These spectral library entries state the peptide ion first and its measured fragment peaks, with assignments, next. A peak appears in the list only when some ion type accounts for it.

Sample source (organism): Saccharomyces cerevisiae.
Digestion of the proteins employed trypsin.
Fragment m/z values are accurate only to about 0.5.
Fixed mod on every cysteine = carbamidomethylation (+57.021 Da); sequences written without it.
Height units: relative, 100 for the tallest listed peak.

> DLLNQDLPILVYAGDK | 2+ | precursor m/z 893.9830
201.17   14.0 "a2"
229.16   11.0 "b2"
319.20   11.7 "y3"
342.24   23.3 "b3"
456.29   21.6 "b4"
457.25   8.7 "b4 M+1"
553.30   100.0 "y5"
554.30   14.4 "y5 M+1"
584.34   33.4 "b5"
652.37   36.2 "y6"
666.46   9.4 "y12^2+"
682.34   21.0 "b6-NH3"
699.37   38.9 "b6"
700.38   21.2 "b6 M+1"
723.42   30.5 "y13^2+"
765.45   40.9 "y7"
779.96   20.8 "y14^2+"
784.45   16.1 "a7"
795.43   19.3 "b7-NH3"
812.46   23.1 "b7"
813.46   14.3 "b7 M+1"
884.95   9.3 "p-H2O^2+"
975.59   51.7 "y9"
976.59   13.2 "y9 M+1"
1088.69   13.9 "y10"
Reliability: almost certain, 99%

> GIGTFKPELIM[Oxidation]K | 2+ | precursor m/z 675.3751
277.21   10.5 "y2-NH3"
294.19   34.0 "y2"
311.21   28.4 "b4-H2O"
407.27   18.5 "y3"
437.80   13.6 "y7^2+"
448.29   15.3 "a5"
458.31   16.8 "b5-H2O"
520.36   20.4 "y4"
590.36   29.4 "y10^2+"
604.39   27.8 "b6"
666.41   12.0 "p-H2O^2+"
728.44   15.0 "y6-H2O"
729.48   20.3 "y6-NH3"
746.45   100.0 "y6"
747.44   13.4 "y6 M+1"
830.49   17.1 "b8"
874.54   17.1 "y7"
915.57   12.0 "a9"
943.57   15.3 "b9"
1056.66   15.5 "b10"
Reliability: almost certain, 99%

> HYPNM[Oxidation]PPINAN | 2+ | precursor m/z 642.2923
273.18   14.2 "a2"
301.17   23.1 "b2"
484.26   9.8 "a4"
576.31   87.8 "b10^2+"
608.34   38.9 "y6-NH3"
609.34   8.1 "y6-NH3 M+1"
625.37   64.1 "y6"
626.37   13.6 "y6 M+1"
633.38   7.0 "p-H2O^2+"
659.30   100.0 "b5"
660.30   29.7 "b5 M+1"
756.35   6.6 "b6"
966.48   13.0 "b8"
967.47   6.5 "b8 M+1"
Reliability: almost certain, 98%

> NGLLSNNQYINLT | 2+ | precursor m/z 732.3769
285.19   80.2 "b3"
329.22   30.0 "y3-H2O"
398.28   39.9 "b4"
468.29   14.0 "b5-NH3"
485.32   18.0 "b5"
599.37   14.1 "b6"
623.37   25.0 "y5"
695.31   15.6 "b7-H2O"
723.41   18.6 "p-H2O^2+"
734.41   32.6 "y6-NH3"
824.44   30.8 "b8-NH3"
825.52   14.3 "b8-NH3 M+1"
841.46   100.0 "b8"
842.47   17.0 "b8 M+1"
1004.53   63.1 "b9"
1117.61   21.8 "b10"
Reliability: almost certain, 99%